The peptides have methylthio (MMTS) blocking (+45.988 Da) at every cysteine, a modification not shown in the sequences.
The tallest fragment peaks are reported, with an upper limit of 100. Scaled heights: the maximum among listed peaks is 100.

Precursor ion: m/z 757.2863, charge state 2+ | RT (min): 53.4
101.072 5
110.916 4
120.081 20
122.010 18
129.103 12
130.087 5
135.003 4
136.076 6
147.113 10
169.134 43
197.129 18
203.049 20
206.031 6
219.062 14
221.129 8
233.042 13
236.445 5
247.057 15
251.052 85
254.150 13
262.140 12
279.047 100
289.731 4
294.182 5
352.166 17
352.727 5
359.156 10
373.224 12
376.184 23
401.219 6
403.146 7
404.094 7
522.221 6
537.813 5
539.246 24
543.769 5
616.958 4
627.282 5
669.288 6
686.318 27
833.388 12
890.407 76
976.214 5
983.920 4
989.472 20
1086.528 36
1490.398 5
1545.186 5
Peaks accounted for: [(147.113, "y1+ +K"), (262.140, "y2+ +D"), (376.184, "y3+ +N"), (539.246, "y4+ +Y"), (686.318, "y5+ +F"), (833.388, "y6+ +F"), (890.407, "y7+ +G"), (989.472, "y8+ +V"), (1086.528, "y9+ +P"), (543.769, "y9++"), (279.047, "b2+ +CE"), (129.103, "y1-H2O+"), (130.087, "y1-NH3+"), (359.156, "y3-NH3+"), (522.221, "y4-NH3+"), (669.288, "y5-NH3+"), (122.010, "a1+"), (251.052, "a2+"), (169.134, "PV-CO internal"), (197.129, "PV internal"), (219.062, "CP-CO internal"), (247.057, "CP internal"), (254.150, "PVG internal"), (352.166, "GFF internal"), (401.219, "PVGF internal"), (403.146, "CPVG internal"), (120.081, "imm(F)"), (136.076, "imm(Y)")]
Ranked matches:
1. CECPVGFFYNDK (prob. 0.99)
Modified residues: only the fixed ones
Formula: C66H92N14O19S4
Precursor mass error: +2.3 ppm
Bonds covered: 10 of 11
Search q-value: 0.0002
Protein's organism: Mus musculus
Observed mass: 1512.558 Da
Residues whose order the peaks leave open: C1-E2

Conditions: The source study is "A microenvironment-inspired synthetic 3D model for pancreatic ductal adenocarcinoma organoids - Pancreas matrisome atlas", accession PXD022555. The specimen is from Mus musculus. Sample details: strain: C57BL/6; material: pancreas; health: normal; extract: extracellular matrix proteins. Enzyme used for proteolysis: trypsin. The measurements were made on Q Exactive HF-X.